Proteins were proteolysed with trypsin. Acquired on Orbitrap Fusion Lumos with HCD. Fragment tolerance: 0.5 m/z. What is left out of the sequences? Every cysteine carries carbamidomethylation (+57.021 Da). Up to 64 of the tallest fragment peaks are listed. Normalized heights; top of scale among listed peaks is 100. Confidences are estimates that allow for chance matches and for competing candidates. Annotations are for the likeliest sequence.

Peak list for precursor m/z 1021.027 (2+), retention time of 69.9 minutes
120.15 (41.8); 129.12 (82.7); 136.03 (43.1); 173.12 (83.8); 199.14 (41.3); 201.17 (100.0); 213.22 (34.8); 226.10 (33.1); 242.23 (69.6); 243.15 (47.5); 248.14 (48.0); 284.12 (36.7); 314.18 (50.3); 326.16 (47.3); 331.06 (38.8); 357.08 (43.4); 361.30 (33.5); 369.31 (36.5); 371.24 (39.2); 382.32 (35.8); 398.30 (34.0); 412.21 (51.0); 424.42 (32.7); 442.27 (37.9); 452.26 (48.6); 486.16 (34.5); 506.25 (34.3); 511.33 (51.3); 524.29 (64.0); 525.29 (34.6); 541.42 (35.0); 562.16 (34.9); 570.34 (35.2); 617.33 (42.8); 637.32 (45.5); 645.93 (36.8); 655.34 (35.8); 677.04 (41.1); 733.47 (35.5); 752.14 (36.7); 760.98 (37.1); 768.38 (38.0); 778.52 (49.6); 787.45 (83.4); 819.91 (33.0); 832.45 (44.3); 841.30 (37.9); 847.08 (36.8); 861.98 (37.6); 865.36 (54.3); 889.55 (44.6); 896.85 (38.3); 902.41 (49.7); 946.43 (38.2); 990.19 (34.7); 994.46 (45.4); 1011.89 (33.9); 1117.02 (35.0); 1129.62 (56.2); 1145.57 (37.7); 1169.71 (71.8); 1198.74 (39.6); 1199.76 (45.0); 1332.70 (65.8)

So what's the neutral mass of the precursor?
Multiplying (m/z − 1.00728) by 2 gives a neutral mass of 2040.039 Da.

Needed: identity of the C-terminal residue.
K = lysine.

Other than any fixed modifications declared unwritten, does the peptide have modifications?
The answer is no.

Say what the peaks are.
248.14: y_2 +TK
361.30: y_3 +L
524.29: y_4 +Y
637.32: y_5 +I
865.36: y_7 +LD
994.46: y_8 +E
1198.74: y_10 +GF
201.17: b_2 +SL
314.18: b_3 +L
442.27: b_4 +Q
129.12: y_1-H2O
173.12: a_2
1011.89: precursor-H2O++
120.15: immonium F
136.03: immonium Y

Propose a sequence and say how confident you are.
SLLQTNADGFELDIYLTK 99%

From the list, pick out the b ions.
b2, b3 and b4.

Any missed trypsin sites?
Count: 0.

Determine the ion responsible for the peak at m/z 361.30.
m/z 361.30 is assigned as y_3, that is, the last 3 residues (LTK), charge 1+.

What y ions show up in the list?
y2, y3, y4, y5, y7, y8 and y10.